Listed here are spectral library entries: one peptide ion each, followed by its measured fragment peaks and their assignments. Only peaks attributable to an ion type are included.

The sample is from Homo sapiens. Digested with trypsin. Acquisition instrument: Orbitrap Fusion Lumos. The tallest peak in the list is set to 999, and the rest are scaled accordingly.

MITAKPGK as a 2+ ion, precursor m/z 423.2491
104.053: 147 (immonium M), 129.102: 598 (y(1)-H2O), 130.087: 115 (y(1)-NH3), 147.113: 353 (y(1)), 173.091: 52 (internal TA), 200.141: 115 (internal AK),
217.138: 999 (a(2)), 226.155: 76 (internal KP), 245.131: 112 (b(2)), 283.179: 90 (y(3)-H2O), 301.188: 720 (y(3)), 346.178: 54 (b(3)),
429.282: 83 (y(4)), 500.319: 84 (y(5)), 601.369: 467 (y(6)), 714.457: 123 (y(7))
Probability: 0.99